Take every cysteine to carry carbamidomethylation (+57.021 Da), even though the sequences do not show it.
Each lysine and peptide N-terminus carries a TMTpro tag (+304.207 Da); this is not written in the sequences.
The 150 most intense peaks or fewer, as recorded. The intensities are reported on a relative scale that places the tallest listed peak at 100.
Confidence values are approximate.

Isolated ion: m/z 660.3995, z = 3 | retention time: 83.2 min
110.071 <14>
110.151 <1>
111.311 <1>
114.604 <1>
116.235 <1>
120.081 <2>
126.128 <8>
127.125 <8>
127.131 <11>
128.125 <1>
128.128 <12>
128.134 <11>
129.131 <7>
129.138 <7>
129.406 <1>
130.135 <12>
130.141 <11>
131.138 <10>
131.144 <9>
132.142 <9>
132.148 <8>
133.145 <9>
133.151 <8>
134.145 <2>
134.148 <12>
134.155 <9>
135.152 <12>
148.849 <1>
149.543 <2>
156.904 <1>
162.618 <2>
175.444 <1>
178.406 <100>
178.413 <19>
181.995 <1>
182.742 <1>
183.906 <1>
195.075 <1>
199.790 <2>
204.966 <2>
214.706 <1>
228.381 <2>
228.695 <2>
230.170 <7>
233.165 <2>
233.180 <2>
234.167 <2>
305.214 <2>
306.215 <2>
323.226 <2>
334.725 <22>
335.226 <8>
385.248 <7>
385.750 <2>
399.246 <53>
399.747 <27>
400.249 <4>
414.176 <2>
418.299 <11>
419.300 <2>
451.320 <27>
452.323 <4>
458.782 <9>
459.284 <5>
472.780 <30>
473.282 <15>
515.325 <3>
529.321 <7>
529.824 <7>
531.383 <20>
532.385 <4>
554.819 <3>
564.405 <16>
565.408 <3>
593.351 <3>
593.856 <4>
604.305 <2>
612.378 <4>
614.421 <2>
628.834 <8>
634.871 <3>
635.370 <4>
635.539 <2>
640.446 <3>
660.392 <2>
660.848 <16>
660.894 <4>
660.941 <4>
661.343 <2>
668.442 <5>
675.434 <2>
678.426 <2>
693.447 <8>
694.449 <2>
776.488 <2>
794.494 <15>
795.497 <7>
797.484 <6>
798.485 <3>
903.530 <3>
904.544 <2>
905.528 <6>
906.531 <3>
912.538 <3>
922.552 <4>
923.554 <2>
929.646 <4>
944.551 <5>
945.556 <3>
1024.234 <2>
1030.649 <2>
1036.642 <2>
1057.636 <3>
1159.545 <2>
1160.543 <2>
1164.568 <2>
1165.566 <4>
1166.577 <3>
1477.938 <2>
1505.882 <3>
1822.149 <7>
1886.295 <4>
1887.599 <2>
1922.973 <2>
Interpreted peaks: immonium H (110.07) | immonium F (120.08) | reporter (126.13) | reporter (127.13) | reporter (127.13) | reporter (128.13) | reporter (128.13) | reporter (128.13) | reporter (129.13) | reporter (129.14) | reporter (130.14) | reporter (130.14) | reporter (131.14) | reporter (131.14) | reporter (132.14) | reporter (132.15) | reporter (133.15) | reporter (133.15) | reporter (134.15) | reporter (134.15) | reporter (134.16) | reporter (135.15) | cleaved tag (305.21) | b3 2+ (334.73) | b3 2+ isotope (335.23) | b4 2+ (399.25) | b4 2+ isotope (399.75) | b4 2+ 2nd isotope (400.25) | int HEF (414.18) | b1 (418.30) | b1 isotope (419.30) | y1 (451.32) | y1 isotope (452.32) | b5 2+ (472.78) | b5 2+ isotope (473.28) | b6 2+ (529.32) | b6 2+ isotope (529.82) | b2 (531.38) | b2 isotope (532.39) | y2 (564.41) | y2 isotope (565.41) | b7 2+ (593.35) | b8-H2O 2+ (634.87) | b8-H2O 2+ isotope (635.37) | a3 (640.45) | b3 (668.44) | y3-H2O (675.43) | y3 (693.45) | y3 isotope (694.45) | y4-H2O (776.49) | y4 (794.49) | y4 isotope (795.50) | b4 (797.48) | b4 isotope (798.49) | y5-NH3 (905.53) | y5-NH3 isotope (906.53) | y5 (922.55) | y5 isotope (923.55) | b5 (944.55) | b5 isotope (945.56) | b6 (1057.64)
Sequence: LLHEFLQTEIK
Reliability: firm, 99%
Molecular formula: C80[13C]14H153N17[15N]4O24
Monoisotopic mass: 1978.1748 Da
Precursor error: +0.9 ppm
Bonds covered: 10 of 10
Species: Homo sapiens
Observed mass: 1978.177 Da
Order not fixed by the main ion series: none

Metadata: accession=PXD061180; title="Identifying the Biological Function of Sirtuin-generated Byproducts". Sample source (organism): Homo sapiens. Sample details: strain: HCT116; material: cell lysate; extract: soluble fraction after 48-58 °C heat gradient; multiplexed treatments: water control, O-acetyl-ADP-ribose, ADP-ribose, nicotinamide, NAD, AMP (1 mM each). Digestion of the proteins employed trypsin. Acquisition details: instrument Orbitrap Fusion Lumos, fragmentation HCD.